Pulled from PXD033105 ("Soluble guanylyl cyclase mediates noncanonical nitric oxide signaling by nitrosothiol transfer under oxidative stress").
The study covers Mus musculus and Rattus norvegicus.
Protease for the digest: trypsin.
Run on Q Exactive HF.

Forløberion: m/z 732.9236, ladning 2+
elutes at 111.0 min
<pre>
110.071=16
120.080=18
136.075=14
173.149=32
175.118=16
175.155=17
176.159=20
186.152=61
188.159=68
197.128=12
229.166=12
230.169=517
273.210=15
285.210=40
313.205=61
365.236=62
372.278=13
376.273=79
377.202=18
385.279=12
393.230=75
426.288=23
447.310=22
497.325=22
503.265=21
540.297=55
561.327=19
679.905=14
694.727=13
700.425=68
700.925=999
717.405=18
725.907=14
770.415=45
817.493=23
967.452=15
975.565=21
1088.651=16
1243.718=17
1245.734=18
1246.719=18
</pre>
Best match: (+229.16)-M(+15.99)LASGELAAK(+229.16)
Probability correct: 90%
Modified residues: a TMT 6/10/11-plex tag on the N-terminus, oxidation on M1 and a TMT 6/10/11-plex tag on K10; Calculated mass: 1463.8423 Da; Cleavages seen: 6 of 9; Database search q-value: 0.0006; Neutral mass: 1463.833 Da
Fragment assignments: 376.27 [y1], 447.31 [y2], 817.49 [y6], 975.57 [y8], 1088.65 [y9], 377.20 [b1], 561.33 [b3], 426.29 [b2-CH4SO], 497.33 [b3-CH4SO], 770.42 [b6-CH4SO], 700.93 [precursor-CH4SO++], 230.17 [cleaved tag]